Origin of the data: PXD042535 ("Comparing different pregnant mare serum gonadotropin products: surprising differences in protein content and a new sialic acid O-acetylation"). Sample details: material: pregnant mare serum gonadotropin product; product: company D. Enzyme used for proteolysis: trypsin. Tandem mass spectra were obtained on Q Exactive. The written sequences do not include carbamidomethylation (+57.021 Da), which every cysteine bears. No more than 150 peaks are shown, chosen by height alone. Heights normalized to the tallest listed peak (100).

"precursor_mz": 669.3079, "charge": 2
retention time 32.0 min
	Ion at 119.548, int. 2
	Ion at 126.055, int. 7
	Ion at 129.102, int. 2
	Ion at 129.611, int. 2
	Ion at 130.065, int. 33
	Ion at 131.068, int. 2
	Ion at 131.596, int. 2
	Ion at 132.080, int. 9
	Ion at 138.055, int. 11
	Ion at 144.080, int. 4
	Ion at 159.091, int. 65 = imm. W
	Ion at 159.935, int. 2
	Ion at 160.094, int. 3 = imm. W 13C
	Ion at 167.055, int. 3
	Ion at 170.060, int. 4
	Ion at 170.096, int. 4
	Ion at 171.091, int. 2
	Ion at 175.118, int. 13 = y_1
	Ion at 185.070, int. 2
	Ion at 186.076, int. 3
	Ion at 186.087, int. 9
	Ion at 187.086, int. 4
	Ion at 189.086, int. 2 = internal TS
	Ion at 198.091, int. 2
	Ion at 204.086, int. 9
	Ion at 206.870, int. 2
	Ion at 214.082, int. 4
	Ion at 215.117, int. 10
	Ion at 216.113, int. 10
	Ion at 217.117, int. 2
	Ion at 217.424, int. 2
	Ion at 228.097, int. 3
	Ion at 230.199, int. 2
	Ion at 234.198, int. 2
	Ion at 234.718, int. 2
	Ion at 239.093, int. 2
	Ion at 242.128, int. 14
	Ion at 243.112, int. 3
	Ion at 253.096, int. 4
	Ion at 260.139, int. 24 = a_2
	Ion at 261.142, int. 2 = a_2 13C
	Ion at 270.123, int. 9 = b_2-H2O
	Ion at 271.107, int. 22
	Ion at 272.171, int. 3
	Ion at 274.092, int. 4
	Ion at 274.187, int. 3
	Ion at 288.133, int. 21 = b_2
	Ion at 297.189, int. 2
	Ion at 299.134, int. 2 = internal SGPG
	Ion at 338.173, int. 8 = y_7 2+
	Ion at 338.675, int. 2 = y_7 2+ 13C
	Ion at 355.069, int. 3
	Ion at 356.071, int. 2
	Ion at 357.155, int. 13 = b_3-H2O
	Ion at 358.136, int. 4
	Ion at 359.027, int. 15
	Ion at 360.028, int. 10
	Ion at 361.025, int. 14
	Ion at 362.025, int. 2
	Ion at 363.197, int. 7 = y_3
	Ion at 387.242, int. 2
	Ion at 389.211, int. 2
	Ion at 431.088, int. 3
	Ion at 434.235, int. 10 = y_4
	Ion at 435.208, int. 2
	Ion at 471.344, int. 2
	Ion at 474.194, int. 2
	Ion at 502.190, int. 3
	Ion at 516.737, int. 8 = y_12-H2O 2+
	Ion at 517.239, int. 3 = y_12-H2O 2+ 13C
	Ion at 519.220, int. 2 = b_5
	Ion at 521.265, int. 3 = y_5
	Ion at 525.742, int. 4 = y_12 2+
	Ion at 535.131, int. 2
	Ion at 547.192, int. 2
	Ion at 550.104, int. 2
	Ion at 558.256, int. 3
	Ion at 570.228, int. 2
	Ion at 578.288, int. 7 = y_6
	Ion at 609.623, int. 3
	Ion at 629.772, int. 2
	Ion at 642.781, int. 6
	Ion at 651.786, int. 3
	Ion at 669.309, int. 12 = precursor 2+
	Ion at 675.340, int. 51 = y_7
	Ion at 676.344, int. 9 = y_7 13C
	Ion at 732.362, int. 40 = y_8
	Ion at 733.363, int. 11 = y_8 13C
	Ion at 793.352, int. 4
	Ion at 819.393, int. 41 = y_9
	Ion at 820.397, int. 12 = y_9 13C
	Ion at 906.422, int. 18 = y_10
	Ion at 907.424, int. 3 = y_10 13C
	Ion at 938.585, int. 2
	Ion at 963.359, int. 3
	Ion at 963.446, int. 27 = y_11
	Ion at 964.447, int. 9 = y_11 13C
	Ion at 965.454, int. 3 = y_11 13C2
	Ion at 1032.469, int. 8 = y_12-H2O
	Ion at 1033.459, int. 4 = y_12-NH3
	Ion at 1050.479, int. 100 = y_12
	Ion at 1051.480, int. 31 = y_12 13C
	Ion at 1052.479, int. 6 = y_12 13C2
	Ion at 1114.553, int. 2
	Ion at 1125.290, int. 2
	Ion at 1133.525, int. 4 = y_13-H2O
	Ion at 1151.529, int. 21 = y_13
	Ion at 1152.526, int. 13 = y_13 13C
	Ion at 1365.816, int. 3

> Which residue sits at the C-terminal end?
R (arginine).

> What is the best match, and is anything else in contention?
WTSGSSGPGSASTR
Estimated confidence: high